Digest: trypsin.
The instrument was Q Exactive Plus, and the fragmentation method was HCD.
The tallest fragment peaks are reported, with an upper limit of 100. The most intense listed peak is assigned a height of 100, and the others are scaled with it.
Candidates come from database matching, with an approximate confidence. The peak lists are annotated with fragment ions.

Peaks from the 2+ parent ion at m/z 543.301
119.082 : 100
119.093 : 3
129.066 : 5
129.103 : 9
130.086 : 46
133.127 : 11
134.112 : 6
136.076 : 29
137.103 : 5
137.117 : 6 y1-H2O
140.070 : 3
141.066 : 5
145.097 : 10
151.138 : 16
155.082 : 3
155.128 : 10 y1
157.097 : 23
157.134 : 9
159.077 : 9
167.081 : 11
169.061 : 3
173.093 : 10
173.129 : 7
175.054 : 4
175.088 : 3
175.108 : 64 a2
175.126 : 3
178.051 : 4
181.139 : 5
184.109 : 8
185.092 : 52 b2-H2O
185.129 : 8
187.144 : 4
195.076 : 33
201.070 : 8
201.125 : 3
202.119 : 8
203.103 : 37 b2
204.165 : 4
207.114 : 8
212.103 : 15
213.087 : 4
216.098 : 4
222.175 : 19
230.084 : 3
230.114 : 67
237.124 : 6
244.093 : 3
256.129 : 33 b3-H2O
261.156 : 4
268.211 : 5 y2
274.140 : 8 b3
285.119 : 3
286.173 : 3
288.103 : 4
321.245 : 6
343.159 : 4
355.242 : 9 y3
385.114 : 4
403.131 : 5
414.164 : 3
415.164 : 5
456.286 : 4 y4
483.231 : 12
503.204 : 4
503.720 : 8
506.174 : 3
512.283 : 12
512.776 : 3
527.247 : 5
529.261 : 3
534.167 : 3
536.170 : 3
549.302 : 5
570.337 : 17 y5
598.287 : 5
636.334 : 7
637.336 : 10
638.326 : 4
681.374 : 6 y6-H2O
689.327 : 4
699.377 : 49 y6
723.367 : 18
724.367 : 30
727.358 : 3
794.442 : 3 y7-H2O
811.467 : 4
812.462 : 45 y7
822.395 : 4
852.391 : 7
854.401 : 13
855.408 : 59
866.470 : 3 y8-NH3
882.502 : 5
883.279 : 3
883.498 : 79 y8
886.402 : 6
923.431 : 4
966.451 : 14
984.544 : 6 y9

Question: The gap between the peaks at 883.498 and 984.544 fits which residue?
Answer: The step is 101.046; threonine (T) has residue mass 101.048 and matches it.

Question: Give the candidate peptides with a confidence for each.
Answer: {"TTALENTSIK[Label:13C(6)15N(2)]": 0.99}

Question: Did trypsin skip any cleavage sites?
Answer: No site was missed.

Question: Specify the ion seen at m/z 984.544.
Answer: m/z 984.544: y9, the last 9 residues (TALENTSIK), charge 1+.